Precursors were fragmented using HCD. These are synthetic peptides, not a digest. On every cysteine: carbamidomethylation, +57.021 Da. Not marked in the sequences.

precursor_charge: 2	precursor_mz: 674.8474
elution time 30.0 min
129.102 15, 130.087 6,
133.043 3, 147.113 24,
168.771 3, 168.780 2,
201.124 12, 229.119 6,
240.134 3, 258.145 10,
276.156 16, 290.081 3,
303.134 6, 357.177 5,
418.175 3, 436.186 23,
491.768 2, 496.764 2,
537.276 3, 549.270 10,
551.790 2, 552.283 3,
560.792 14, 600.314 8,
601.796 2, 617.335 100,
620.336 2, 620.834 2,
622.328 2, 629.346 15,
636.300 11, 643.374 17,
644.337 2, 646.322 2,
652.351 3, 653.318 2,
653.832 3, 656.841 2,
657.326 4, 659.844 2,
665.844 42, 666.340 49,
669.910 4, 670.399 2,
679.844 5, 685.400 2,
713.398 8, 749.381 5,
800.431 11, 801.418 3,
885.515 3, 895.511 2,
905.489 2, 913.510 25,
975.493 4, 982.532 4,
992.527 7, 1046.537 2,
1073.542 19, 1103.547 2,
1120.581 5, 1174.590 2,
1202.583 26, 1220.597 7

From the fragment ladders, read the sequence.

Precursor at m/z 674.8474 and 2+, hence neutral mass 1347.680 Da.

From the C-terminus, the y series, with water plus one proton (19.018) as its origin:
y1 147.113: +128.095 = K
y2 276.156: +129.043 = E
y3 436.186: +160.030 = C(+57.02)
y4 549.270: +113.084 = L/I
y5 636.300: +87.030 = S
y6 749.381: +113.081 = L/I
y7 905.489: +156.108 = R
y8 992.527: +87.038 = S
y9 1120.581: +128.054 = Q
Mass difference, last y ion to MH+: 228.11 = a gap that could be D + L/I, or E + V, or M + P

b ions, from the N-terminus, starting at a proton (1.007):
b2 229.119: +228.112 = a gap that could be D + L/I, or E + V, or M + P
b3 357.177: +128.058 = Q
b5 600.314: +243.137 = a gap that could be D + K, or R + S
b6 713.398: +113.084 = L/I
b7 800.431: +87.033 = S
b8 913.510: +113.079 = L/I
b9 1073.542: +160.032 = C(+57.02)
b10 1202.583: +129.041 = E
Mass difference, last b ion to MH+ minus H2O: 128.09 = K

Together the steps give (228.112 Da)QSRLSLCEK, with each open stretch written as its mass. Mass does not tell L from I, so L stands for either.

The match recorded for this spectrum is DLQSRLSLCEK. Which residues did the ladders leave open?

228.112 = DL (calculated 228.111)
Calculated mass 1347.682 Da; observed 1347.680 Da.

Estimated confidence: 0.99
Ion assignments: y1 at 147.113 | y2 at 276.156 | y3 at 436.186 | y4 at 549.270 | y5 at 636.300 | y6 at 749.381 | y7 at 905.489 | y8 at 992.527 | y8^2 at 496.764 | y9 at 1120.581 | y9^2 at 560.792 | y10^2 at 617.335 | b2 at 229.119 | b3 at 357.177 | b5 at 600.314 | b6 at 713.398 | b7 at 800.431 | b8 at 913.510 | b9 at 1073.542 | b9^2 at 537.276 | b10 at 1202.583 | b10^2 at 601.796 | y1-H2O at 129.102 | y1-NH3 at 130.087 | y2-H2O at 258.145 | y3-H2O at 418.175 | y8-NH3 at 975.493 | y9-NH3 at 1103.547 | y9-H2O^2 at 551.790 | y9-NH3^2 at 552.283 | a2 at 201.124 | a6 at 685.400 | a8 at 885.515 | a10 at 1174.590 | prec-H2O^2 at 665.844 | prec-NH3^2 at 666.340 | int(CE) at 290.081 | imm(C(cam)) at 133.043